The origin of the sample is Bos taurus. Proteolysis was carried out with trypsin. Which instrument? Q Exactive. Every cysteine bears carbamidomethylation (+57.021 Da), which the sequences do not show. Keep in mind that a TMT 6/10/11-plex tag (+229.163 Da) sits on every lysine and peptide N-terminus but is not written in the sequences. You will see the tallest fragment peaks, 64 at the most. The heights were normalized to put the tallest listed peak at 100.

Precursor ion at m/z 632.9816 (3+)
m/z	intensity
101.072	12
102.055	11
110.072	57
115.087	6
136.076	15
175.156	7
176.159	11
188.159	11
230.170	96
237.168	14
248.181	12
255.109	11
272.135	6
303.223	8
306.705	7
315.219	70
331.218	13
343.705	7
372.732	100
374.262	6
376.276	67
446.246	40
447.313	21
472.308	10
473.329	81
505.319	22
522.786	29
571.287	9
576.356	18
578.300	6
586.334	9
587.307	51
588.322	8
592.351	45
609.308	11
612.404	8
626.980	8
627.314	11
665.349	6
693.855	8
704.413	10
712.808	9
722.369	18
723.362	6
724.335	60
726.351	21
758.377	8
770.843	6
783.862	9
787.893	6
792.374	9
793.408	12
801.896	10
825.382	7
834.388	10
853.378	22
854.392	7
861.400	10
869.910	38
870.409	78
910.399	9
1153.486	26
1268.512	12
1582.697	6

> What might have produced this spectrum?
TDYDEGQDDRPK
How sure: 0.99

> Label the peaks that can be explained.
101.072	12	imm(Q)
102.055	11	imm(E)
110.072	57	none
115.087	6	none
136.076	15	imm(Y)
175.156	7	none
176.159	11	none
188.159	11	none
230.170	96	cleaved tag
237.168	14	y(2)++
248.181	12	none
255.109	11	none
272.135	6	int. DR
303.223	8	a(1)
306.705	7	y(3)-NH3++
315.219	70	y(3)++
331.218	13	b(1)
343.705	7	none
372.732	100	y(4)++
374.262	6	none
376.276	67	y(1)
446.246	40	b(2)
447.313	21	none
472.308	10	none
473.329	81	y(2)
505.319	22	none
522.786	29	y(7)++
571.287	9	none
576.356	18	none
578.300	6	y(8)-H2O++
586.334	9	none
587.307	51	y(8)++
588.322	8	none
592.351	45	none
609.308	11	b(3)
612.404	8	y(3)-NH3
626.980	8	p-H2O+++
627.314	11	p-H2O+++ 13C
665.349	6	none
693.855	8	none
704.413	10	none
712.808	9	b(10)++
722.369	18	none
723.362	6	none
724.335	60	b(4)
726.351	21	y(10)++
758.377	8	none
770.843	6	none
783.862	9	y(11)++
787.893	6	none
792.374	9	none
793.408	12	none
801.896	10	none
825.382	7	a(5)
834.388	10	none
853.378	22	b(5)
854.392	7	none
861.400	10	none
869.910	38	none
870.409	78	none
910.399	9	b(6)
1153.486	26	b(8)
1268.512	12	b(9)
1582.697	6	none

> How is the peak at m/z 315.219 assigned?
m/z 315.219 is y(3)++: the last 3 residues (RPK), charge 2+.

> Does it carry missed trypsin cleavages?
No missed sites.

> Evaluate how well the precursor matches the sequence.
Calculation gives m/z 632.9828, hence an error of -2.0 ppm.

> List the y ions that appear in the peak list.
y1, y2, y3, y4, y7, y8, y10 and y11.